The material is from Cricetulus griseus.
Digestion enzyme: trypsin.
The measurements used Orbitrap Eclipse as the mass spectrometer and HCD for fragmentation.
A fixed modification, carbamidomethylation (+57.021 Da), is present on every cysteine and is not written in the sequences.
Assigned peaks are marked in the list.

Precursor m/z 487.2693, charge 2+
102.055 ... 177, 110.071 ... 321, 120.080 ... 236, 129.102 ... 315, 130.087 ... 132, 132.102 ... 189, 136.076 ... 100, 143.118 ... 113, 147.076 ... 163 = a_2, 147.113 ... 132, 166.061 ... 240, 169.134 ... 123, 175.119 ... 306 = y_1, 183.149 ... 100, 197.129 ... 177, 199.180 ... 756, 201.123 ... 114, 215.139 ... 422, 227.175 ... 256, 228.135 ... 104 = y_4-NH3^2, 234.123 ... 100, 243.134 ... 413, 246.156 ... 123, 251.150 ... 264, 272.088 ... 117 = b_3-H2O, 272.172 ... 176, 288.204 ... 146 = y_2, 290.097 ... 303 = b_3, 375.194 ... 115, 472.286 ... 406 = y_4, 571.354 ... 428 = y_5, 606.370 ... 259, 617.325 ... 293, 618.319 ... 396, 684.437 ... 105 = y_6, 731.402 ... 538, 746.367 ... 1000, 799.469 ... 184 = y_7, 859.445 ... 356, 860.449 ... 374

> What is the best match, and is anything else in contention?
#1 SSDLVSPLR - confident

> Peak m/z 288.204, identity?
Assignment for m/z 288.204: y_2, i.e. the last 2 residues (LR), charge 1+.

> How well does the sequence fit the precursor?
Referenced to the computed m/z of 487.2693, the error is 0.0 ppm.

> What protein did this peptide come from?
E3 ubiquitin-protein ligase listerin (Ltn1, A0A8C2MX58), residues 612 to 620 (shared; other genes: 1).

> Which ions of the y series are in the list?
y1, y2, y4, y5, y6 and y7.